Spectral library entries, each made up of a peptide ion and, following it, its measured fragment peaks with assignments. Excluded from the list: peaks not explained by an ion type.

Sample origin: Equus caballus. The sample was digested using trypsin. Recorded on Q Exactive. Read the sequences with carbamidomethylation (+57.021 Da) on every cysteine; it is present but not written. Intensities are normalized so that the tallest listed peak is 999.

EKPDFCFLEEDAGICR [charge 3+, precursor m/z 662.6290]
102.055	119	a1
120.080	372	immonium F
175.119	66	y1
213.086	168	PD internal
240.133	447	b2-H2O
241.082	145	EE-H2O internal
258.144	74	b2
259.092	81	EE internal
288.649	87	y5++
308.107	111	FC internal
335.150	229	y2
448.232	195	y3
462.698	134	b7++
505.254	999	y4
576.292	637	y5
599.282	81	b5-H2O
691.318	539	y6
820.362	310	y7
906.383	194	b15++
924.388	137	b7
931.388	114	y8-H2O
949.403	330	y8
Certainty: very high

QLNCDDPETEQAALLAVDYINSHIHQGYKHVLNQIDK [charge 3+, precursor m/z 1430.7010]
214.155	633	a2
224.139	243	b2-H2O
225.123	268	b2-NH3
242.149	566	b2
339.165	564	b3-NH3
356.192	637	b3
390.105	188	NCD internal
391.090	386	CDD internal
499.195	352	b4-NH3
505.134	595	NCDD internal
585.250	254	PETEQ internal
613.237	319	b5-H2O
617.322	293	y5
631.248	256	b5
728.264	572	b6-H2O
730.407	311	y6
746.275	608	b6
966.531	250	y8
972.367	190	b8
1016.025	334	y17++
1154.098	390	y19++
1154.601	601	y19++ M+1
1211.612	373	y20++
1261.138	250	y21++
1261.644	583	y21++ M+1
1296.671	567	y22++
1297.167	999	y22++ M+1
1353.203	271	y23++
1353.714	564	y23++ M+1
1409.743	241	y24++
1424.695	818	p-H2O+++
1445.253	255	y25++
1480.788	424	y26++
1544.803	235	y27++
1659.842	227	y29++
1764.390	373	y31-NH3++
1772.909	804	y31++
Certainty: very high

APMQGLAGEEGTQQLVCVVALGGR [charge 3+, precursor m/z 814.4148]
101.071	171	immonium Q
102.055	57	immonium E
133.043	58	immonium C(cam)
158.092	51	y1-NH3
169.097	63	b2
175.118	79	y1
230.113	72	TQ internal
232.111	119	MQ-CO internal
232.140	74	y2
242.149	61	QL internal
257.124	159	QQ internal
260.105	148	MQ internal
289.161	479	y3
357.158	96	PMQ internal
359.174	75	VCV internal
402.244	268	y4
428.195	114	b4
473.281	432	y5
572.349	503	y6
598.300	196	b6
669.338	187	b7
671.418	288	y7
726.358	61	b8
831.448	999	y8
855.400	188	b9
930.516	753	y9
984.443	156	b10
1043.600	311	y10
1124.499	78	b12-H2O
1142.511	101	b12
1171.659	180	y11
1270.571	80	b13
1398.630	79	b14
Certainty: very high

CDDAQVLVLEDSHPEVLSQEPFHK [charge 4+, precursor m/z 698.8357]
101.071	136	immonium Q
110.071	707	immonium H
133.043	209	a1
185.165	500	VL-CO internal
200.102	133	AQ internal
213.159	328	VL internal
225.098	138	SH internal
266.161	150	y2-H2O
276.064	264	b2
284.171	324	y2
315.129	146	DAQ internal
326.170	105	PEV internal
382.187	102	PFH internal
391.091	516	b3
414.198	124	DAQV internal
462.128	350	b4
469.166	117	EDSH internal
528.292	644	y4
572.176	101	b5-H2O
590.186	816	b5
655.839	137	y11++
657.335	124	y5
671.244	138	b6-H2O
672.228	203	b6-NH3
689.255	999	b6
724.370	99	y12++
767.886	156	y13++
768.383	166	y13++ M+1
802.339	367	b7
825.399	175	y14++
872.423	289	y7
880.914	154	y15-H2O++
881.415	181	y15-NH3++
889.919	350	y15++
890.421	503	y15++ M+1
901.407	128	b8
937.956	127	y16-NH3++
946.462	818	y16++
985.511	117	y8
995.995	536	y17++
996.498	850	y17++ M+1
1052.539	180	y18++
1053.039	297	y18++ M+1
1310.673	692	y11
Certainty: very high